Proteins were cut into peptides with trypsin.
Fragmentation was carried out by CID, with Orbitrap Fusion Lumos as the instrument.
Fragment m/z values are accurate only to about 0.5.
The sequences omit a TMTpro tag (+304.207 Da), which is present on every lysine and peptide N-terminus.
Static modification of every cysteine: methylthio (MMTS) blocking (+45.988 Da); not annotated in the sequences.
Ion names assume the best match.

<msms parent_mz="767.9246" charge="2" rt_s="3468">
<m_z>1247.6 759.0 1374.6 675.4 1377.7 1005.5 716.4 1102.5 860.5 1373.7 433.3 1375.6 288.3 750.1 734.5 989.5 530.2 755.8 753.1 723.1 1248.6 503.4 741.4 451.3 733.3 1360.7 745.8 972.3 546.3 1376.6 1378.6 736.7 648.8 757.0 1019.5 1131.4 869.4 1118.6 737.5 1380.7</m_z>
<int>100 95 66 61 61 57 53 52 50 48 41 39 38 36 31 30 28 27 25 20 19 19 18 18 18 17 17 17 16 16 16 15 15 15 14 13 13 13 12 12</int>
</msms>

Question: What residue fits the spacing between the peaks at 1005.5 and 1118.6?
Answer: Observed 113.1, residue mass 113.1, matched to leucine or isoleucine (L/I).

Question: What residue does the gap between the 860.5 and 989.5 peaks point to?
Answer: The difference is 129.0, which corresponds to glutamate (E), residue mass 129.0.

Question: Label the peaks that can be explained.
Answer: 288.3 (y2), 433.3 (b1), 530.2 (y4), 546.3 (b2), 675.4 (b3), 734.5 (a4), 759.0 (precursor-H2O(2+)), 860.5 (y7), 989.5 (y8), 1005.5 (b6), 1102.5 (y9), 1118.6 (b7), 1247.6 (b8), 1248.6 (b8 13C), 1360.7 (b9)

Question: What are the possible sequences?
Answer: QLESNEIEIR [secure]

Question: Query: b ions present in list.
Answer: b1, b2, b3, b6, b7, b8 and b9.

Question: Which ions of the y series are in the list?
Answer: y2, y4, y7, y8 and y9.

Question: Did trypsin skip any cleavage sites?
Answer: No missed sites.